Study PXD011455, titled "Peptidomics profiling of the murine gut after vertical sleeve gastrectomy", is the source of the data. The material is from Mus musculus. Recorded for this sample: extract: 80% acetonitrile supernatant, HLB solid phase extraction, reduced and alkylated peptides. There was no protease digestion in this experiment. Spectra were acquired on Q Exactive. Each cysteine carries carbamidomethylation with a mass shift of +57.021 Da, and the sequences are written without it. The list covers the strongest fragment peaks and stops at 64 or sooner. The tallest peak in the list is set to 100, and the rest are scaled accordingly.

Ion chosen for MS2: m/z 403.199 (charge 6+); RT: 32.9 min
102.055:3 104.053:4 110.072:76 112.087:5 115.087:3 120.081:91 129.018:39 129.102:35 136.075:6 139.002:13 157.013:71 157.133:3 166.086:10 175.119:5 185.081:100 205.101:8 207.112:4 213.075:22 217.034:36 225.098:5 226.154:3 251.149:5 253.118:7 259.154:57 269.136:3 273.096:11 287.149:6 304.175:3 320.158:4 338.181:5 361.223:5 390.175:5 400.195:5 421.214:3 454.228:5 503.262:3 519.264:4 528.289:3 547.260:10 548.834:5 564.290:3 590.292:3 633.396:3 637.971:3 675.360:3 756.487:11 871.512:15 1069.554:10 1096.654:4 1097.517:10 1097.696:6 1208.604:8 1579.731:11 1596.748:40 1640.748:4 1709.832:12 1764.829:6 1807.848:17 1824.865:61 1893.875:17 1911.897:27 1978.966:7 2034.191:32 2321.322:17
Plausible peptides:
- FRGGEKVGEHNGGRDLDSLHSF | 0.99
PTMs: none | Share of listed intensity explained: 43% | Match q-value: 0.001 | Species: Mus musculus | Observed mass: 2413.150 Da | Order not shown by the fragments: F1-R2, G3-E5, G8-D15
Peak annotations: 166.09 [y1], 253.12 [y2], 390.18 [y3], 503.26 [y4], 590.29 [y5], 1640.75 [y15], 304.18 [b2], 547.26 [b5], 675.36 [b6], 338.18 [b6(2+)], 1596.75 [b15], 1709.83 [b16], 1824.87 [b17], 1911.90 [b18], 637.97 [b18(3+)], 287.15 [b2-NH3], 1579.73 [b15-NH3], 1807.85 [b17-NH3], 1893.88 [b18-H2O], 519.26 [a5], 400.20 [p-H2O(6+)], 225.10 [int HS], 251.15 [int LH], 102.06 [E immonium], 110.07 [H immonium], 112.09 [R-NH3 immonium], 120.08 [F immonium]